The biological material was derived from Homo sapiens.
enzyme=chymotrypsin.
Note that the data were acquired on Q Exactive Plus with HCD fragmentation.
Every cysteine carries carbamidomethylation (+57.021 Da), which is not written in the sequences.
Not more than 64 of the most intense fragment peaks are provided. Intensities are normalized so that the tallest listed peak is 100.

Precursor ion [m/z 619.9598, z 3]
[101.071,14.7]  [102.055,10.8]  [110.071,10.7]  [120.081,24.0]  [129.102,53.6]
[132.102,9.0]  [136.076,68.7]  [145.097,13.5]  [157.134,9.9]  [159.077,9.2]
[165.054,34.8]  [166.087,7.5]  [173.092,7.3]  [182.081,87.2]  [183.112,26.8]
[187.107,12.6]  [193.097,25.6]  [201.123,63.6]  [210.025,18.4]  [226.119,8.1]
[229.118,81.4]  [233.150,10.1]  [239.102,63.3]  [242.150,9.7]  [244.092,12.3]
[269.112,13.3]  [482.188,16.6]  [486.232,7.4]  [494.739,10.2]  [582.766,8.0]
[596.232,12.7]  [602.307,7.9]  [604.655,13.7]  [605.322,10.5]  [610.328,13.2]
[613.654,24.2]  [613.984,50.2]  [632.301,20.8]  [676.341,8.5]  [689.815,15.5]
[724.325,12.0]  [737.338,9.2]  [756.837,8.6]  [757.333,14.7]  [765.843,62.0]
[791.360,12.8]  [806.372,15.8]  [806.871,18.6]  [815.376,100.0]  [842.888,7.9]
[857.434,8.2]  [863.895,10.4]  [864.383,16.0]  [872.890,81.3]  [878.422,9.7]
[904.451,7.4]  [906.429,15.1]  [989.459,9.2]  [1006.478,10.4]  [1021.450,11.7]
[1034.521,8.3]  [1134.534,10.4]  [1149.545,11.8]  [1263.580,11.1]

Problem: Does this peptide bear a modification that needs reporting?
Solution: The answer is yes: deamidation on N13.

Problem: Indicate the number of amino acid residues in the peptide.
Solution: Residue count: 17.

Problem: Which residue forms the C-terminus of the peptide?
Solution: Residue: tyrosine (Y).

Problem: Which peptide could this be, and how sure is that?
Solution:
* IDVGSRFETEKNN(deam)GAGY, probable, 90%
* IDVGSRFETEKN(deam)NGAGY, outside chance, 5%
The peaks do not settle the modification site.

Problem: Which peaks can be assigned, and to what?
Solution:
mz,ion
102.06,E immonium
120.08,F immonium
136.08,Y immonium
182.08,y1
201.12,a2
229.12,b2
239.10,y2
244.09,N(deam)GA internal
482.19,y5
494.74,b9-NH3 2+
596.23,y6
610.33,b6-H2O
724.33,y7
737.34,y13 2+
756.84,y14-H2O 2+
757.33,y14-NH3 2+
765.84,y14 2+
806.37,y15-H2O 2+
806.87,y15-NH3 2+
815.38,y15 2+
864.38,y16-NH3 2+
872.89,y16 2+
904.45,b8
1134.53,b10